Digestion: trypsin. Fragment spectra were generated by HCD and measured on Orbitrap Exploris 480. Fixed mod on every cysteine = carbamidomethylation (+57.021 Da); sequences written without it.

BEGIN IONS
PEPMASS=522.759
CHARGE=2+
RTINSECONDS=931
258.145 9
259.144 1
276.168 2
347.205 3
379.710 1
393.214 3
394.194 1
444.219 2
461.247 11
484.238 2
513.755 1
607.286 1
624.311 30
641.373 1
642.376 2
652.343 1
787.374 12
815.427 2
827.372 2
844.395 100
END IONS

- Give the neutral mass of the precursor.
  1043.503 Da = 2 × (m/z − 1.00728).

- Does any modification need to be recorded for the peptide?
  No modifications to list.

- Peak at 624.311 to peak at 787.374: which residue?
  The peaks are 163.063 apart, matching tyrosine (Y) with residue mass 163.063.

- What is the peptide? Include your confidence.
  SLGYYNATR (0.99)

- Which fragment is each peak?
  y(2) (276.168), y(3) (347.205), y(4) (461.247), y(5) (624.311), y(6) (787.374), y(6)++ (394.194), y(7) (844.395), b(3) (258.145), y(4)-NH3 (444.219), y(5)-NH3 (607.286), y(7)-NH3 (827.372), precursor-H2O++ (513.755)

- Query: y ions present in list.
  y2, y3, y4, y5, y6 and y7.

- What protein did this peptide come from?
  DNA-directed RNA polymerase subunit beta' (rpoC, Q1D7U2), residues 614 to 622.